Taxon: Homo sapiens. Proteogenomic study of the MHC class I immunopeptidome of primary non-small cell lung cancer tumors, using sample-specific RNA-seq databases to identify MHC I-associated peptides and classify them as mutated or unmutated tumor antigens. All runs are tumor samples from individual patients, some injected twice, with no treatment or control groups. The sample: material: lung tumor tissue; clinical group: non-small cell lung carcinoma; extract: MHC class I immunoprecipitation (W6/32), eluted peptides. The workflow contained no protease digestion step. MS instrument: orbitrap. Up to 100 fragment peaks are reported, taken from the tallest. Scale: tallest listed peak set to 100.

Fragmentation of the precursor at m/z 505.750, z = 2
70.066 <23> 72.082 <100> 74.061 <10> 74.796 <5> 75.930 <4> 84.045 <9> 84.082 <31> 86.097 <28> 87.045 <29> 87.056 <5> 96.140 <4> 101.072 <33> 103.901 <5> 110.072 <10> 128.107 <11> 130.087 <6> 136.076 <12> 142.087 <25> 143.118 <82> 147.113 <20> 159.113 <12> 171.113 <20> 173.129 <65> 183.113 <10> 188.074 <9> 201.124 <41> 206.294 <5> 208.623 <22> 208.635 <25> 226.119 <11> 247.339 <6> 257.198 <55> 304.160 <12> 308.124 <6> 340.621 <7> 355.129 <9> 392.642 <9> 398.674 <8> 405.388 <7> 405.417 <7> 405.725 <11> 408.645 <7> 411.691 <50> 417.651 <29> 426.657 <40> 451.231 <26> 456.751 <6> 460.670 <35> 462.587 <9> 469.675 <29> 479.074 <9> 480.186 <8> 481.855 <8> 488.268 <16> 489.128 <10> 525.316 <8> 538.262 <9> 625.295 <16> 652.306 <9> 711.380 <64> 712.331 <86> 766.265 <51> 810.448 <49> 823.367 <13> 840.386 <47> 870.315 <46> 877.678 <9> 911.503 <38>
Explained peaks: {"72.082": "Imm-V", "712.331": "y6", "143.118": "a2", "411.691": "y7-H2O++", "840.386": "y7", "101.072": "Imm-Q", "451.231": "y3", "171.113": "b2", "625.295": "y5", "823.367": "y7-NH3", "304.160": "y2", "538.262": "y4", "84.045": "Imm-E-H2O"}
Top candidate: AVQSSSFER (high, 99%)
PTMs: none | Elemental formula: C42H67N13O16 | Monoisotopic mass: 1009.4829 Da | Cleavages seen: 6 of 8 | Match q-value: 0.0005 | From protein: SAFB-like transcription modulator (SLTM, Q9NWH9) | Observed mass: 1009.485 Da